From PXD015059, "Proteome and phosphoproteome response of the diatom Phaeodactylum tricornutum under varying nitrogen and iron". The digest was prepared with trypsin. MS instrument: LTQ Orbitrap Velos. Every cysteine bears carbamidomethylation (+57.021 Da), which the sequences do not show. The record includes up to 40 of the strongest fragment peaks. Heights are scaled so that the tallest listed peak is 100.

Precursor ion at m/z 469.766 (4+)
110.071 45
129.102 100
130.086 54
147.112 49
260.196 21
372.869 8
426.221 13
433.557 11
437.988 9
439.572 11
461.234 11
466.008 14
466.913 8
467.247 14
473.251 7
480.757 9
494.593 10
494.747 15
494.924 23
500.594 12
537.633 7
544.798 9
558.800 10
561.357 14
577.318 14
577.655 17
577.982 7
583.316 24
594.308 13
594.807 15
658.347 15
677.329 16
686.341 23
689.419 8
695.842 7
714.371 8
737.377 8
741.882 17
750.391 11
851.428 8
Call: KHTLRVEDHAQTTVIK
Estimated confidence: fairly high, 90%
Modifications: none
Matched intensity: 61%
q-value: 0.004
Measured neutral mass: 1875.035 Da
Annotation: 129.102: y1-H2O+, 130.086: y1-NH3+, 147.112: y1+, 110.071: imm(H), 583.316: y15+++, 260.196: y2+, 577.655: b15+++ M+1, 658.347: b11++, 594.807: b10++ M+1, 561.357: y5+, 577.318: b15+++, 594.308: b10++, 750.391: b13-H2O++, 558.800: b9++, 372.869: b9+++, 689.419: y6+, 537.633: y14+++